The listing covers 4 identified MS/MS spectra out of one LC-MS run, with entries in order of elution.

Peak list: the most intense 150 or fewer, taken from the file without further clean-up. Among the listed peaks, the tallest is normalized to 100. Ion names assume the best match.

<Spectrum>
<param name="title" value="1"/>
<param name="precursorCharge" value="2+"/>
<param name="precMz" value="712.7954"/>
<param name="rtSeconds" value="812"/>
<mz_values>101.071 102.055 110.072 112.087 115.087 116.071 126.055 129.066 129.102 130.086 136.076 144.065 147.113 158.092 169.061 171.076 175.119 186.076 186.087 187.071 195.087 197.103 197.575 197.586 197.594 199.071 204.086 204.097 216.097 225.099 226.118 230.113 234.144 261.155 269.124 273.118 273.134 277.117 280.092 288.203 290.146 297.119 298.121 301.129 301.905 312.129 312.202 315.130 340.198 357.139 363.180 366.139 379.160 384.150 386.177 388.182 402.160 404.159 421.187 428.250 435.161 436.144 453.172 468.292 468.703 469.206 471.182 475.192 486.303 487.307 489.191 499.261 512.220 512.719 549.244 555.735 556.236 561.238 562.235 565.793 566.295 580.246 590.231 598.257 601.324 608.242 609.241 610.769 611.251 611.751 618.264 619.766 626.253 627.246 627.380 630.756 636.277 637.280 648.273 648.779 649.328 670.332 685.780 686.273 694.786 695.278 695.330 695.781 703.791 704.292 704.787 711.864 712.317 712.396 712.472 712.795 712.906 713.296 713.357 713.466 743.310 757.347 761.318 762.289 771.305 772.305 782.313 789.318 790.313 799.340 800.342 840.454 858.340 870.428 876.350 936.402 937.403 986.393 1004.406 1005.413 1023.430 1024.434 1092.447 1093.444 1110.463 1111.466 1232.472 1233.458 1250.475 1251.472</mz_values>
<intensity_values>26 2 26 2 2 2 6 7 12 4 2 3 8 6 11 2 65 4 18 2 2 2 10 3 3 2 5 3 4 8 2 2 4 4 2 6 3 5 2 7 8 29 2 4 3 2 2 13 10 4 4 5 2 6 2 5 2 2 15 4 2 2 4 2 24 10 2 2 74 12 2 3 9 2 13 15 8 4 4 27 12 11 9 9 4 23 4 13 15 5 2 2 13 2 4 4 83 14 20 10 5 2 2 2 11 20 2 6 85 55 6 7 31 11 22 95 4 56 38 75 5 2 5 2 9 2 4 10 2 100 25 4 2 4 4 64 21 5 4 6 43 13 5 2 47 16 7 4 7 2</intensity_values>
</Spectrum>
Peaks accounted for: 175.12 y1, 290.15 y2, 421.19 y3, 549.24 y4, 636.28 y5, 799.34 y6, 936.40 y7, 468.70 y7++, 1023.43 y8, 512.22 y8++, 1110.46 y9, 555.74 y9++, 619.77 y10++, 648.27 y11++, 187.07 b2, 315.13 b3, 402.16 b4, 489.19 b5, 626.25 b6, 789.32 b7, 876.35 b8, 1004.41 b9, 1250.48 b11, 158.09 y1-NH3, 273.12 y2-NH3, 404.16 y3-NH3, 618.26 y5-H2O, 782.31 y6-NH3, 1005.41 y8-H2O, 1092.45 y9-H2O, 611.25 y10-NH3++, 169.06 b2-H2O, 297.12 b3-H2O, 384.15 b4-H2O, 471.18 b5-H2O, 608.24 b6-H2O, 771.31 b7-H2O, 858.34 b8-H2O, 986.39 b9-H2O, 1232.47 b11-H2O, 1233.46 b11-NH3, 102.06 a1, 598.26 a6, 761.32 a7, 703.79 precursor-H2O++, 712.80 precursor++, 186.09 int(GQ), 197.10 int(SH-CO), 216.10 int(QS), 225.10 int(SH), 273.13 int(HY-CO), 301.13 int(HY), 312.13 int(SSH), 379.16 int(YSQ), 475.19 int(SSHY), 101.07 imm. Q, 110.07 imm. H, 112.09 imm. R-NH3, 136.08 imm. Y, 298.12 b3-H2O 13C, 469.21 y7++ 13C, 512.72 y8++ 13C, 556.24 y9++ 13C, 609.24 b6-H2O 13C, 611.75 y10-NH3++ 13C, 637.28 y5 13C, 648.78 y11++ 13C, 704.29 precursor-H2O++ 13C, 713.30 precursor++ 13C, 772.31 b7-H2O 13C, 800.34 y6 13C, 937.40 y7 13C, 1024.43 y8 13C, 1093.44 y9-H2O 13C, 1111.47 y9 13C, 1251.47 b11 13C
Putative peptide: Q[+0.9840]GQSSHYSQMDR 99%

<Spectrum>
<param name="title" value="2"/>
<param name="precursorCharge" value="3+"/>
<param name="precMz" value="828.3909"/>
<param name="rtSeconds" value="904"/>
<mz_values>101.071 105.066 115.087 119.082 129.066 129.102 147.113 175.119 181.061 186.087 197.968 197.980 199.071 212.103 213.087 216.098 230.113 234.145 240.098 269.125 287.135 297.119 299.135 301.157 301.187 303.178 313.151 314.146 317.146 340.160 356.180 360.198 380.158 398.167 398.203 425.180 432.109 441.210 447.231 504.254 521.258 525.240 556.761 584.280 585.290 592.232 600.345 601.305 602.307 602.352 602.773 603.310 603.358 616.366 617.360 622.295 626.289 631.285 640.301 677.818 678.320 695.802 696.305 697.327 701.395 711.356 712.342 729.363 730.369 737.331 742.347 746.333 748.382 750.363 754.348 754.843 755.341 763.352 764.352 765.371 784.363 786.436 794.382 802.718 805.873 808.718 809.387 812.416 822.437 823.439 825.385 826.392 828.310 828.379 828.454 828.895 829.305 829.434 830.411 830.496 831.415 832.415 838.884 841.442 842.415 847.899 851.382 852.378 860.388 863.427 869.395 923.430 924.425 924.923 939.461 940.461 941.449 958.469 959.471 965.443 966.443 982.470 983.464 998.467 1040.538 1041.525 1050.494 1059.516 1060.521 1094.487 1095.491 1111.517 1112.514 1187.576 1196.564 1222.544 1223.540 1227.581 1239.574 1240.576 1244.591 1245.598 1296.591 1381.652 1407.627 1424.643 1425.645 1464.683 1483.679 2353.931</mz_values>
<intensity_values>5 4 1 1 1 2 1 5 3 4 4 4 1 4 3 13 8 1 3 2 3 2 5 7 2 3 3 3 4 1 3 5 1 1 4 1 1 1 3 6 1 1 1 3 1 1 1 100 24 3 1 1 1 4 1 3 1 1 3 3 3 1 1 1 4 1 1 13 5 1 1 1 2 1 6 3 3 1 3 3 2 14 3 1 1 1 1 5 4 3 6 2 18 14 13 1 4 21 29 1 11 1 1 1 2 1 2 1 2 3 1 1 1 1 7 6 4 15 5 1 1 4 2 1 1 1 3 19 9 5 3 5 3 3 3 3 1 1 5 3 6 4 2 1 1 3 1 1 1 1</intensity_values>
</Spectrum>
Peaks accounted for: 175.12 y1, 303.18 y2, 360.20 y3, 447.23 y4, 504.25 y5, 601.31 y6, 301.16 y6++, 729.36 y7, 830.41 y8, 958.47 y9, 1059.52 y10, 1187.58 y11, 1244.59 y12, 216.10 b2, 317.15 b3, 640.30 b6, 697.33 b7, 754.35 b8, 825.39 b9, 982.47 b10, 1111.52 b11, 1239.57 b12, 1296.59 b13, 1424.64 b14, 763.35 b15++, 584.28 y6-NH3, 711.36 y7-H2O, 712.34 y7-NH3, 356.18 y7-H2O++, 941.45 y9-NH3, 521.26 y10-H2O++, 1227.58 y12-NH3, 678.32 y13-NH3++, 1483.68 y14-H2O, 742.35 y14-H2O++, 199.07 b2-NH3, 299.14 b3-H2O, 398.20 b4-H2O, 622.30 b6-H2O, 340.16 b7-H2O++, 965.44 b10-NH3, 1094.49 b11-NH3, 1222.54 b12-NH3, 1407.63 b14-NH3, 869.40 b17-NH3++, 129.07 int(GA), 186.09 int(QG), 212.10 int(QT-H2O), 230.11 int(QT), 269.13 int(R[+0.9840]E-H2O), 287.14 int(R[+0.9840]E), 314.15 int(QGQ), 101.07 imm. Q, 602.31 y6 13C, 603.31 y6 13C2, 730.37 y7 13C, 826.39 b9 13C, 831.42 y8 13C, 832.42 y8 13C2, 959.47 y9 13C, 966.44 b10-NH3 13C, 1060.52 y10 13C, 1095.49 b11-NH3 13C, 1112.51 b11 13C, 1223.54 b12-NH3 13C, 1240.58 b12 13C, 1245.60 y12 13C, 1425.65 b14 13C
Putative peptide: SQTVSHGGAR[+0.9840]EQGQTQTQPGSGQR 99%

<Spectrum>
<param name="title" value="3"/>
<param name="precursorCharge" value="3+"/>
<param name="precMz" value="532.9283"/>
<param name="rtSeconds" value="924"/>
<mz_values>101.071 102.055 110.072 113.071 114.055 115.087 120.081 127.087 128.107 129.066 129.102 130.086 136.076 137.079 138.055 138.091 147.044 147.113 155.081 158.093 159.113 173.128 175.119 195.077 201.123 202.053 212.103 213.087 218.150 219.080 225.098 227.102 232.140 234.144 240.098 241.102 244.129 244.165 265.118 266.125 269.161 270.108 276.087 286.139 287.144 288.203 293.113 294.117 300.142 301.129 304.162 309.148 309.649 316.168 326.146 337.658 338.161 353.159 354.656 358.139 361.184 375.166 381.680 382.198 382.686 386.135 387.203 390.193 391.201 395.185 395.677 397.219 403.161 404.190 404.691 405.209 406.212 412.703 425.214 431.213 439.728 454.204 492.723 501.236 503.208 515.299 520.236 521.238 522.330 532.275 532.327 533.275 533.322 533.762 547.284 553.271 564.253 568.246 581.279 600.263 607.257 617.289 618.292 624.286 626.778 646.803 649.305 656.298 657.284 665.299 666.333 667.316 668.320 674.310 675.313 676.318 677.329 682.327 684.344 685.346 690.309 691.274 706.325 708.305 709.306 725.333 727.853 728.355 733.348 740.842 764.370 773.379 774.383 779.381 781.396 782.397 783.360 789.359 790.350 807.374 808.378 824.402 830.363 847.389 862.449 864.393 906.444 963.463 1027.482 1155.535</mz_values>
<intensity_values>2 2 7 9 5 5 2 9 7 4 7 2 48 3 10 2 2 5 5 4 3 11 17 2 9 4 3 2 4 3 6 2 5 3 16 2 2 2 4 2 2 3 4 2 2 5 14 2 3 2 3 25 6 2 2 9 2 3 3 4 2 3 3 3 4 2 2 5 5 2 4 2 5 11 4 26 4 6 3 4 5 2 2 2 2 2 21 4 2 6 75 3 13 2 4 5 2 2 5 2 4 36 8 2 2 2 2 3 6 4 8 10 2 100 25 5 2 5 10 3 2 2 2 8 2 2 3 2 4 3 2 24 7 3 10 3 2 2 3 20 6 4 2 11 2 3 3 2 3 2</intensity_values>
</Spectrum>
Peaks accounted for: 175.12 y1, 304.16 y2, 405.21 y3, 520.24 y4, 617.29 y5, 309.15 y5++, 674.31 y6, 337.66 y6++, 773.38 y7, 201.12 b2, 425.21 b4, 553.27 b5, 667.32 b6, 824.40 b7, 412.70 b7++, 158.09 y1-NH3, 387.20 y3-H2O, 503.21 y4-NH3, 600.26 y5-NH3, 300.14 y5-H2O++, 656.30 y6-H2O, 657.28 y6-NH3, 1027.48 y9-NH3, 1155.54 y10-NH3, 646.80 y11-NH3++, 740.84 y13-NH3++, 649.31 b6-H2O, 807.37 b7-NH3, 404.19 b7-NH3++, 906.44 b8-NH3, 963.46 b9-NH3, 173.13 a2, 397.22 a4, 127.09 int(GP-CO), 155.08 int(GP), 213.09 int(PD), 225.10 int(SH), 266.13 int(HQ), 270.11 int(GPD), 326.15 int(TSH), 353.16 int(SHQ), 454.20 int(TSHQ), 101.07 imm. Q, 102.06 imm. E, 110.07 imm. H, 309.65 y5++ 13C, 338.16 y6++ 13C, 404.69 b7-NH3++ 13C, 406.21 y3 13C, 521.24 y4 13C, 618.29 y5 13C, 668.32 b6 13C, 675.31 y6 13C, 676.32 y6 13C2, 774.38 y7 13C, 808.38 b7-NH3 13C
Putative peptide: VTSHQNR[+0.9840]VGPDTER 98%

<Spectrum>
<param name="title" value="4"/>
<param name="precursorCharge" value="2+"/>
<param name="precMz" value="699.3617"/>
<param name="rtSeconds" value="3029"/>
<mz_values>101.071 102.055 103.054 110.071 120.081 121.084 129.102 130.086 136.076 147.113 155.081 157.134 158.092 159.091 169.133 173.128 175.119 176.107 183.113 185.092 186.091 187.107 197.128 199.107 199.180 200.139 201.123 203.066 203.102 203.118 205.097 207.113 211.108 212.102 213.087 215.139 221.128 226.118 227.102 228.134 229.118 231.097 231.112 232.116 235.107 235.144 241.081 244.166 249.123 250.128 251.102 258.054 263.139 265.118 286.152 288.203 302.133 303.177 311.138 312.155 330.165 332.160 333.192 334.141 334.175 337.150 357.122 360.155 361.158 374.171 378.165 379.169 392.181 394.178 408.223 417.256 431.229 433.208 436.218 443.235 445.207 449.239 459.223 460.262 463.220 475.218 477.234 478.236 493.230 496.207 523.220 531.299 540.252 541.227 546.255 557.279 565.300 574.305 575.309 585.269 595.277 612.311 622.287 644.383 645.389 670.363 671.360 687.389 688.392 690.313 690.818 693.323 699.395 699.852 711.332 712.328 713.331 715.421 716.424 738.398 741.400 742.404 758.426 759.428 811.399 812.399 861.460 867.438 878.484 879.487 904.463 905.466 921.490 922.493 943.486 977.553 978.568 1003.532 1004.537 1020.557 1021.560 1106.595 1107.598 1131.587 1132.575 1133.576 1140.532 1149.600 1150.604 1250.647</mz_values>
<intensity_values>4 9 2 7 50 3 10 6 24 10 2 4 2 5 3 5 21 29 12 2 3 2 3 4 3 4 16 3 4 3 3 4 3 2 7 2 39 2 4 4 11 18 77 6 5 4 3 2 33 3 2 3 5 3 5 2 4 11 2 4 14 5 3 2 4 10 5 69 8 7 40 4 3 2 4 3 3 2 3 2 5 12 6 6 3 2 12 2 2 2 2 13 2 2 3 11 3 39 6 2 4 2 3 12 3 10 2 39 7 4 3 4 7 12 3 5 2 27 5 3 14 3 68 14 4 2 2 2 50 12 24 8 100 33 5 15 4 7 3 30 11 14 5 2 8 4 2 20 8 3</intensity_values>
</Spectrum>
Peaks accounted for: 175.12 y1, 303.18 y2, 460.26 y3, 574.31 y4, 687.39 y5, 758.43 y6, 921.49 y7, 1020.56 y8, 1149.60 y9, 1250.65 y10, 249.12 b2, 378.17 b3, 477.23 b4, 711.33 b6, 612.31 b10++, 158.09 y1-NH3, 286.15 y2-NH3, 443.24 y3-NH3, 557.28 y4-NH3, 670.36 y5-NH3, 741.40 y6-NH3, 904.46 y7-NH3, 1003.53 y8-NH3, 1131.59 y9-H2O, 1132.58 y9-NH3, 231.11 b2-H2O, 360.16 b3-H2O, 459.22 b4-H2O, 622.29 b5-H2O, 693.32 b6-H2O, 221.13 a2, 449.24 a4, 200.14 int(IN-CO), 201.12 int(EV-CO), 203.10 int(TE-CO), 207.11 int(YA-CO), 211.11 int(EV-H2O), 213.09 int(TE-H2O), 228.13 int(IN), 229.12 int(EV), 231.10 int(TE), 235.11 int(YA), 235.14 int(VY-CO), 263.14 int(VY), 312.16 int(TEV-H2O), 330.17 int(TEV), 334.18 int(VYA), 374.17 int(EVY-H2O), 392.18 int(EVY), 463.22 int(EVYA), 493.23 int(TEVY), 101.07 imm. Q, 102.06 imm. E, 120.08 imm. F, 136.08 imm. Y, 121.08 imm. F 13C, 232.12 b2-H2O 13C, 250.13 b2 13C, 361.16 b3-H2O 13C, 379.17 b3 13C, 478.24 b4 13C, 575.31 y4 13C, 671.36 y5-NH3 13C, 688.39 y5 13C, 742.40 y6-NH3 13C, 759.43 y6 13C, 905.47 y7-NH3 13C, 922.49 y7 13C, 1004.54 y8-NH3 13C, 1021.56 y8 13C, 1133.58 y9-NH3 13C, 1150.60 y9 13C
Putative peptide: FTEVYAINR[+0.9840]QR 95%

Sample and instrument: Origin (species): Homo sapiens. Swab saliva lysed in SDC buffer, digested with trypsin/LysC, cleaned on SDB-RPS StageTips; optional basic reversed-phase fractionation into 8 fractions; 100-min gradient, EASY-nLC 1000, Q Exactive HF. The digest was prepared with trypsin. MS/MS fragmentation: HCD.